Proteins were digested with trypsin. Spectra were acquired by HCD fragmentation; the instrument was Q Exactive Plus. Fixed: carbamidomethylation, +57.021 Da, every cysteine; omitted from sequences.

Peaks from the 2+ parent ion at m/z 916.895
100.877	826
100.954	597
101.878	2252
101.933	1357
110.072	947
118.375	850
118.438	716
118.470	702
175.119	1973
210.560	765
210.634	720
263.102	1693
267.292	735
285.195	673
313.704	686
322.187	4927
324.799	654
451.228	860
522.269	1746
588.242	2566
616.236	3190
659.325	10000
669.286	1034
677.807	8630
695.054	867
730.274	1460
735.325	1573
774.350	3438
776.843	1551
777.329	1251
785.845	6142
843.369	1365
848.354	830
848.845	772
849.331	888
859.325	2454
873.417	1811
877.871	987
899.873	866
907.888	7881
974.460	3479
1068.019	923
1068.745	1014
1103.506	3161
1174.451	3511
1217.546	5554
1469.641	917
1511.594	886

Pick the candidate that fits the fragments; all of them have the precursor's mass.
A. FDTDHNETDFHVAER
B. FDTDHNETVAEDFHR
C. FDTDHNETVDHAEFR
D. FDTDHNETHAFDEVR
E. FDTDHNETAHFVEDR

Answer: C

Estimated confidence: very high
Matched peaks:
  110.072 immonium H
  175.119 y1
  263.102 b2
  322.187 y2
  451.228 y3
  522.269 y4
  588.242 a5
  616.236 b5
  659.325 y5
  669.286 y11-NH3++
  677.807 y11++
  730.274 b6
  735.325 y12++
  774.350 y6
  776.843 y13-H2O++
  777.329 y13-NH3++
  785.845 y13++
  843.369 y14++
  859.325 b7
  873.417 y7
  907.888 precursor-H2O++
  974.460 y8
  1103.506 y9
  1174.451 b10
  1217.546 y10
  1469.641 y12
  1511.594 b13